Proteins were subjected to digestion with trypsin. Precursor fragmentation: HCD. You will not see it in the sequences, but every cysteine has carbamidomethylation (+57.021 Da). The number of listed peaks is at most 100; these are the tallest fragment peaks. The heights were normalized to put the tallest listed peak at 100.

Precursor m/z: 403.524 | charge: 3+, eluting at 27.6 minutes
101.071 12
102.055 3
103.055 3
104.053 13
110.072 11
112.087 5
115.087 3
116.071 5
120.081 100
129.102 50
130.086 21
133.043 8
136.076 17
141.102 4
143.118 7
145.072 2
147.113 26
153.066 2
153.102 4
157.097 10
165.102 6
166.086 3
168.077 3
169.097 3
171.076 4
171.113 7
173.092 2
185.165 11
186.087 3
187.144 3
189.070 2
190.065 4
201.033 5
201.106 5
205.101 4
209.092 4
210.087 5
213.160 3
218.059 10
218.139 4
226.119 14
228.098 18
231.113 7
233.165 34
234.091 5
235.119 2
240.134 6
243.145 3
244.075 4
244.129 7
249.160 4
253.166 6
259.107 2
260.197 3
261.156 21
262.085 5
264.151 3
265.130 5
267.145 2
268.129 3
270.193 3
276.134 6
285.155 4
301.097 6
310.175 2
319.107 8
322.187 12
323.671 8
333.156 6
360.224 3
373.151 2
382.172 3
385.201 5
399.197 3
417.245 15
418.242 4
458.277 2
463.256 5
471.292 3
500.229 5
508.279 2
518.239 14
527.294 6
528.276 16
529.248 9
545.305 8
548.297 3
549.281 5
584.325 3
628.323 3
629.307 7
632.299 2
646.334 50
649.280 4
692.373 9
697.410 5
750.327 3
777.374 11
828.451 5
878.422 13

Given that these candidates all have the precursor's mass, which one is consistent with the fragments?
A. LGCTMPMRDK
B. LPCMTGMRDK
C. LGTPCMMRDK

The answer is A, LGCTMPMRDK.

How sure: 0.99
Annotated peaks: y1 = 147.113 | y3 = 418.242 | y4 = 549.281 | y5 = 646.334 | y5^2 = 323.671 | y6 = 777.374 | y7 = 878.422 | b2 = 171.113 | y1-18 = 129.102 | y1-17 = 130.086 | y2-18 = 244.129 | y5-18 = 628.323 | y5-17 = 629.307 | b2-18 = 153.102 | a2 = 143.118 | internal GCT-18 = 301.097 | internal GCT = 319.107 | internal PMR = 385.201 | internal PMRD = 500.229 | imm M = 104.053 | imm R-17 = 112.087 | imm C(cam) = 133.043